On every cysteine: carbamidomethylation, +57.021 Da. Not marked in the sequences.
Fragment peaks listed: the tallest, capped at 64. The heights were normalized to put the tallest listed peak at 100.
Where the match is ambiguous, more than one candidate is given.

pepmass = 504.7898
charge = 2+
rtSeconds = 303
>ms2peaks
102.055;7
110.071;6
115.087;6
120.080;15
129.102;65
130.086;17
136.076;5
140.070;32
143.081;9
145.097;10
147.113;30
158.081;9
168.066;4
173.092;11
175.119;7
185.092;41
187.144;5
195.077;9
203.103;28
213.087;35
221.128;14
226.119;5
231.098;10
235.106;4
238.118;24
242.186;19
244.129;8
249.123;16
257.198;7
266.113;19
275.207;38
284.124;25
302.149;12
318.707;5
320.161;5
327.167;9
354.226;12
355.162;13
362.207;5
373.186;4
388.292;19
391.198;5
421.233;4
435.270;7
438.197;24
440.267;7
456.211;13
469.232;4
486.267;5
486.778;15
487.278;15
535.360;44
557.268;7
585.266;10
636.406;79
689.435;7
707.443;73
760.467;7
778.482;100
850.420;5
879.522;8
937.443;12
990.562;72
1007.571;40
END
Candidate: ETAATFLKK (prob. 99%)
Calculated mass: 1007.5651 Da | Bonds covered: 8 of 8 | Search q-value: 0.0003 | Observed mass: 1007.565 Da
Fragment assignments: y7 778.482; y5 636.406; y6 707.443; y1-H2O 129.102; y4 535.360; y2 275.207; b2-H2O 213.087; y1 147.113; a2 203.103; b3-H2O 284.124; y3 388.292; internal LK 242.186; y1-NH3 130.086; internal TF 249.123; imm F 120.080; internal TF-CO 221.128; b4-H2O 355.162; b5-H2O 456.211; internal ATF-H2O 302.149; y6²⁺ 354.226; internal TA 173.092; internal TA-CO 145.097; b2 231.098; internal AA 143.081; y8 879.522; internal TAA 244.129; a1 102.055; y8²⁺ 440.267; y2-H2O 257.198; y6-H2O 689.435; y7-H2O 760.467; internal AA-CO 115.087; internal TFL 362.207; internal AATF 391.198; y5²⁺ 318.707; internal ATF 320.161; internal TAA-H2O 226.119

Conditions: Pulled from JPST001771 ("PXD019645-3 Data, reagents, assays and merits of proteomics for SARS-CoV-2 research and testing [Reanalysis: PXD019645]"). Proteins were cut into peptides with trypsin. The data come from Orbitrap Fusion Lumos.